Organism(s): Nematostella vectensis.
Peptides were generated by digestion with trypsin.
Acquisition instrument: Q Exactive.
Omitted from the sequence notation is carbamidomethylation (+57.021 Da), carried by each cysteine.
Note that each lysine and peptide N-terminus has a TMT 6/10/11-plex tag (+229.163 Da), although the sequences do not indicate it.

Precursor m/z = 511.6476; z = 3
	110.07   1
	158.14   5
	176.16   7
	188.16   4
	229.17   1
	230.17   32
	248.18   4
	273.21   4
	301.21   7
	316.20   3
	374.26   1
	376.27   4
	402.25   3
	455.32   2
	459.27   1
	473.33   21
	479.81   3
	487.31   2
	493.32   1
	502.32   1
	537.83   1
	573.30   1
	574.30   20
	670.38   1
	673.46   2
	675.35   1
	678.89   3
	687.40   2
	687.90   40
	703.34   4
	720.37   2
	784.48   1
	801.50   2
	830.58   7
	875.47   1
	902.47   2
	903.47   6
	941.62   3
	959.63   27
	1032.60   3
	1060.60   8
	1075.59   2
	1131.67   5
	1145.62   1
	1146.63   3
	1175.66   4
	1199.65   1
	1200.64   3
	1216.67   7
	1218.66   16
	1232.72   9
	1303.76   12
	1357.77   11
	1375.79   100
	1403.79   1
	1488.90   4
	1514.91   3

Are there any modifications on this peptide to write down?
Nope.

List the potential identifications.
  ATGDEKPK: 99%

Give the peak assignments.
{"tag ion": 230.17, "a1": 273.21, "b1": 301.21, "a2": 374.26, "y1": 376.27, "b2": 402.25, "y2-18": 455.32, "b3": 459.27, "y2": 473.33, "y5^2+": 537.83, "b4": 574.30, "a5": 675.35, "b5": 703.34, "y3": 830.58, "y4-18": 941.62, "y4": 959.63, "a6": 1032.60, "b6": 1060.60, "y6": 1131.67, "y7": 1232.72}

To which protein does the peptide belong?
VWFA domain-containing protein (NEMVEDRAFT_v1g207953, A7S7E3), residues 7361 to 7368.

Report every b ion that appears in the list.
b1, b2, b3, b4, b5 and b6.